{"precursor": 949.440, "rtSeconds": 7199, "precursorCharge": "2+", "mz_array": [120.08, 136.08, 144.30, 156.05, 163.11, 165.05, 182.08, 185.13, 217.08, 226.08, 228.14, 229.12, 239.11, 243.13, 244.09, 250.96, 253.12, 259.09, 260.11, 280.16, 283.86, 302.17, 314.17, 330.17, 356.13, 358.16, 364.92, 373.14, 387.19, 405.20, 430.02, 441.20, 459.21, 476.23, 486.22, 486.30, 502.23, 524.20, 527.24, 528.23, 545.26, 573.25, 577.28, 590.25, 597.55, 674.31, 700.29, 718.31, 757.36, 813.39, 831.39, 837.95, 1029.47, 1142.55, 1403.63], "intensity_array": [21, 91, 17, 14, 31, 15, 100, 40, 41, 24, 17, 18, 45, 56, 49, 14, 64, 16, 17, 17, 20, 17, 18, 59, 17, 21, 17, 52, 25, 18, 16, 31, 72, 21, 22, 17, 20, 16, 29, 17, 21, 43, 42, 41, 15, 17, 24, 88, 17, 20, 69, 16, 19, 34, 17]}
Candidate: TDLEMQIESLNEELAY
Match probability: 99%
Chemical formula: C81H128N18O32S
Cleavages seen: 9 of 15
Measured neutral mass: 1896.865 Da
Cleavage: one end was not made by the enzyme
Order not shown by the fragments: T1-D2, E8-E12, E13-L14
Matched peaks:
136.08	immonium Y
182.08	y1+
185.13	internal LA
217.08	b2+
226.08	internal NE-H2O
228.14	internal LN
229.12	internal DL
243.13	internal LE
244.09	internal NE
253.12	y2+
259.09	internal EE
260.11	internal MQ
302.17	a3+
314.17	internal ELA
330.17	b3+
358.16	internal DLE
373.14	internal NEE
441.20	b4-H2O+
459.21	b4+
486.22	internal LNEE
502.23	internal LEMQ
590.25	b5+
700.29	b6-H2O+
718.31	b6+
813.39	b7-H2O+
831.39	b7+
1142.55	b10-H2O+
1403.63	b12+

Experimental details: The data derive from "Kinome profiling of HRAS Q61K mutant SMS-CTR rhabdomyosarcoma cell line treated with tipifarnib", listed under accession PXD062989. The sample was prepared from Homo sapiens. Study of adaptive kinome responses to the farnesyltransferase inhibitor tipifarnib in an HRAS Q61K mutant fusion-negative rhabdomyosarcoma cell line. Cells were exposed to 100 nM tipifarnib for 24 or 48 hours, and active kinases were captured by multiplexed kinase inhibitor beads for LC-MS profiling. Conditions of this sample: strain: SMS-CTR; material: rhabdomyosarcoma cell line; genotype: HRAS Q61K mutant; extract: multiplexed kinase inhibitor bead enrichment. Cleavage enzyme: trypsin. Instrument: Q Exactive HF (fragmentation by HCD).